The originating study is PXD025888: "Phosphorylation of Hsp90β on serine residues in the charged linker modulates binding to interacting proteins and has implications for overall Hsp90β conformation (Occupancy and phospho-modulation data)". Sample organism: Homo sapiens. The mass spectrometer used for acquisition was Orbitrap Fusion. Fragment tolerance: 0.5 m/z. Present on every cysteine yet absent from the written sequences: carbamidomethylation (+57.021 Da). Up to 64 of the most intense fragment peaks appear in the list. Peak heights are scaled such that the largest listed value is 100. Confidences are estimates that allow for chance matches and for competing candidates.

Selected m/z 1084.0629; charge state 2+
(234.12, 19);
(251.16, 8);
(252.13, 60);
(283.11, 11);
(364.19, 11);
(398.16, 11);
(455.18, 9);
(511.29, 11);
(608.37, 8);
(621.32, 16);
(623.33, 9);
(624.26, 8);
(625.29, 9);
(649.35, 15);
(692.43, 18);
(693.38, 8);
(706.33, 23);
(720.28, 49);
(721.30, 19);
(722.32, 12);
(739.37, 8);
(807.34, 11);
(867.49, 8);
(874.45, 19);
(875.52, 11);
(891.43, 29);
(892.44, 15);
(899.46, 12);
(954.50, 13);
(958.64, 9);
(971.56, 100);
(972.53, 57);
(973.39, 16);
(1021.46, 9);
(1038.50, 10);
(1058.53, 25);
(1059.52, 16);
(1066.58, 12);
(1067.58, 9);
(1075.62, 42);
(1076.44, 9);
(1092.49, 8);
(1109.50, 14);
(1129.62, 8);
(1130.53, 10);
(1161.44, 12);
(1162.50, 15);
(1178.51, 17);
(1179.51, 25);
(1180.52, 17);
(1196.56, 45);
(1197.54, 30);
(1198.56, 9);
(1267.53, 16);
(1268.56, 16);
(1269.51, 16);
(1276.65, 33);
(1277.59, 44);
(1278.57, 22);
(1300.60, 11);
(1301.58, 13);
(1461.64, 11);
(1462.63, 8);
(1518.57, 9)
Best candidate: K[Label:13C(6)15N(2)]NLFNNQGNASPPAGPSNVPK[Label:13C(6)15N(2)] - 0.99
PTMs: a heavy SILAC label on K1 and a heavy SILAC label on K21
Theoretical neutral mass: 2166.1153 Da
Matched intensity: 57%
Bond coverage: 13 of 20
Species: Homo sapiens
Identified fragments:
234.12	b2-NH3 or y2-H2O
251.16	b2
252.13	y2
364.19	b3
511.29	b4
608.37	b5-NH3
625.29	b5
649.35	y6
706.33	y7
739.37	b6
867.49	b7
874.45	y9
875.52	y9 iso1
954.50	y10-NH3
971.56	y10
972.53	y10 iso1
1021.46	b9-NH3
1038.50	b9
1058.53	y11
1059.52	y11 iso1
1092.49	b10-NH3
1109.50	b10
1129.62	y12
1178.51	b11-H2O
1179.51	b11-NH3
1180.52	b11-NH3 iso1
1196.56	b11
1197.54	b11 iso1
1276.65	b12-NH3
1300.60	y14
1461.64	b14
1462.63	b14 iso1
1518.57	b15